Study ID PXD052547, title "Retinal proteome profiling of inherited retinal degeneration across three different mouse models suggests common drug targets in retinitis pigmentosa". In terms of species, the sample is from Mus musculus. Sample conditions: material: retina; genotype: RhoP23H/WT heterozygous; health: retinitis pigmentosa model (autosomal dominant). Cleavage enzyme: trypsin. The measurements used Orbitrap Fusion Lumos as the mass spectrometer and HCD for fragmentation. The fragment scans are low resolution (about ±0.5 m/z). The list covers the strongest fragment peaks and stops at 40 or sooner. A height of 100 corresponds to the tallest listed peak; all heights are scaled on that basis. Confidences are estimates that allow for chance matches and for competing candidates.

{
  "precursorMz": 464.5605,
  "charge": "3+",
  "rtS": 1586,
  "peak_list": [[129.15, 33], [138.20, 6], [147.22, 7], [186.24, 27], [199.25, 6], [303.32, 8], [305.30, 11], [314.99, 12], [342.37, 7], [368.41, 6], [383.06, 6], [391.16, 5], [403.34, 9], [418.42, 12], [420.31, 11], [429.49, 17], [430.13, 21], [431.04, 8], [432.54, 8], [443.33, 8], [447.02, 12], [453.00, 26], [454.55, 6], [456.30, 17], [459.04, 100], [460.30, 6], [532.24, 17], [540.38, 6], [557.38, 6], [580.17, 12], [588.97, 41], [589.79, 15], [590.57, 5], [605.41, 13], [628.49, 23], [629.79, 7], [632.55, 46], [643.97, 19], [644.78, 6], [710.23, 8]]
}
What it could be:
* KSPEN(+0.98)TEGKDGTK 90%
Modifications: deamidation on N5; Share of listed intensity explained: 49%; Cleavages seen: 7 of 12; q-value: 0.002; Protein match: High mobility group nucleosome-binding domain-containing protein 3 (Hmgn3, Q9DCB1); Location: 5-17; Measured neutral mass: 1390.660 Da; Residues the ladder does not order: P3-N5, T6-E7, G8-K9, G11-T12
Annotation: 129.15 -> y1-H2O+, 147.22 -> y1+, 199.25 -> b2-NH3+, 303.32 -> y6++, 305.30 -> y3+, 403.34 -> y4-NH3+, 418.42 -> y8++, 420.31 -> y4+, 459.04 -> precursor-H2O+++, 557.38 -> b5+, 588.97 -> y11++, 605.41 -> y6+, 632.55 -> y12++